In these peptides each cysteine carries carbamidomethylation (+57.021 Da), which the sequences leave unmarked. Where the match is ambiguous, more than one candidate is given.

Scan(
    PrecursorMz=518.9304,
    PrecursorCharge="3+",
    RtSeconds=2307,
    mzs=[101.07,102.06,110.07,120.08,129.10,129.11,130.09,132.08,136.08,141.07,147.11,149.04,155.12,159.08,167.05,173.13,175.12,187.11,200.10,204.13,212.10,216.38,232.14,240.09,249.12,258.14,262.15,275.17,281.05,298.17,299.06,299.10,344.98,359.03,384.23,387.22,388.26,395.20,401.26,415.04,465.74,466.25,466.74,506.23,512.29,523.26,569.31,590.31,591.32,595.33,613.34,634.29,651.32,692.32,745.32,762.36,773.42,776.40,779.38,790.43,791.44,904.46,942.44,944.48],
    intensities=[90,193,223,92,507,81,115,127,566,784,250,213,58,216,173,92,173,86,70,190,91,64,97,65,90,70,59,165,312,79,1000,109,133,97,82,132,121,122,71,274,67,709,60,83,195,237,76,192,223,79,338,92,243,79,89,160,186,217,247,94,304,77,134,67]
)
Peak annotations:
175.12  y1
232.14  y2
395.20  y3
523.26  y4
651.32  y5
779.38  y6
942.44  y7
384.23  b3
512.29  b4
613.34  b5
776.40  b6
904.46  b7
506.23  y4-NH3
634.29  y5-NH3
762.36  y6-NH3
595.33  b5-H2O
298.17  b5-H2O++
129.11  a1
101.07  immonium Q
136.08  immonium Y
Peptide candidates: {"RINQTYQQQYGR": "confident, 99%"}
Modifications: none; Cleavages seen: 9 of 11; Taxon: Mus musculus; Stretches of unproven order: R1-N3

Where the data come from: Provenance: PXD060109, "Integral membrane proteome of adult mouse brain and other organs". The biological material was derived from Mus musculus. The sample: genotype: wild type; material: intestine; extract: integral membrane fraction (carbonate-extracted); time: adult. The peptides result from digestion with trypsin.